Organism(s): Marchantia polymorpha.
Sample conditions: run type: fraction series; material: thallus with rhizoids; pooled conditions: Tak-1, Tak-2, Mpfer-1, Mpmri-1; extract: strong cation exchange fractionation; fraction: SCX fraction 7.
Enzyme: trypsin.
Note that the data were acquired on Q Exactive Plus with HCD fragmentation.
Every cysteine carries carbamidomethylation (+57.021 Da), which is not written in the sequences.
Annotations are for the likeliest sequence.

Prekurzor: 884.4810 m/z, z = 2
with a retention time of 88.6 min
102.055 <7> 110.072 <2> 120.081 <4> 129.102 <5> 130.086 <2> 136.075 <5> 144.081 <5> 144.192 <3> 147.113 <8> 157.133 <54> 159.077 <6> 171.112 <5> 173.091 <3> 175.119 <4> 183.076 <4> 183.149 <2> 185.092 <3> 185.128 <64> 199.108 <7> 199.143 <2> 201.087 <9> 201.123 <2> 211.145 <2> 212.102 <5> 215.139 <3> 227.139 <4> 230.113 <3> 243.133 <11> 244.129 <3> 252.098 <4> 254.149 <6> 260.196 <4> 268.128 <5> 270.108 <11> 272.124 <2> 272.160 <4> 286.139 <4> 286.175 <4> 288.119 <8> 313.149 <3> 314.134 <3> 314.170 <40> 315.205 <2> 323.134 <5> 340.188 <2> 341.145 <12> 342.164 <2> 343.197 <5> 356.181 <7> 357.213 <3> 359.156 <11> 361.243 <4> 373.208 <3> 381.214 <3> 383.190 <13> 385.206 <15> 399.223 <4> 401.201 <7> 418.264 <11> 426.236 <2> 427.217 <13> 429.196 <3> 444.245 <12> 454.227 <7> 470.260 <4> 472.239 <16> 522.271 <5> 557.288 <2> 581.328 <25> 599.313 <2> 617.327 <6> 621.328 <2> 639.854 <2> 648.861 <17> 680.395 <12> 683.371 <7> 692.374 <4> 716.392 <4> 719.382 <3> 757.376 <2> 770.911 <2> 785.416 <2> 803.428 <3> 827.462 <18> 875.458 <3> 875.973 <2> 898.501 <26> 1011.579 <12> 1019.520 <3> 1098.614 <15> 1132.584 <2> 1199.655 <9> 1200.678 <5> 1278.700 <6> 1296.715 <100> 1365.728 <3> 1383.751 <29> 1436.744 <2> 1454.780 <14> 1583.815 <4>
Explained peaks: y1 +K at 147.11; y2 +L at 260.20; y3 +T at 361.24; y4 +G at 418.26; y5 +Y at 581.33; y6 +V at 680.40; y7 +F at 827.46; y8 +A at 898.50; y9 +L at 1011.58; y10 +S at 1098.61; y11 +T at 1199.66; y12 +P at 1296.72; y12++ at 648.86; y13 +S at 1383.75; y13++ at 692.37; y14 +A at 1454.78; y15 +E at 1583.82; b2 +AL at 185.13; b3 +E at 314.17; b4 +A at 385.21; b5 +S at 472.24; b8 +PTS at 757.38; y1-H2O at 129.10; y1-NH3 at 130.09; y12-H2O at 1278.70; y12-H2O++ at 639.85; y13-H2O at 1365.73; y13-H2O++ at 683.37; y14-NH3++ at 719.38; b5-H2O at 454.23; a2 at 157.13; a3 at 286.18; a4 at 357.21; a5 at 444.25; AS internal at 159.08; PT-CO internal at 171.11; EA-CO internal at 173.09; EA-H2O internal at 183.08; SP internal at 185.09; PT internal at 199.11; EA internal at 201.09; SL internal at 201.12; TL internal at 215.14; LE internal at 243.13; SLA-H2O internal at 254.15; SPT-H2O internal at 268.13; EAS-H2O internal at 270.11; SLA internal at 272.16; SPT internal at 286.14; EAS internal at 288.12; TSLA internal at 373.21; PTSL internal at 399.22; LEAS internal at 401.20; PTSLA internal at 470.26; PTSLAF internal at 617.33; immonium E at 102.06; immonium F at 120.08; immonium Y at 136.08
Candidates:
- ALEASPTSLAFVYGTLK, probability 0.99
Theoretical neutral mass: 1766.9455 Da; Intensity explained: 80%; Backbone bonds with an ion: 15 of 16; Residues whose order the peaks leave open: A1-L2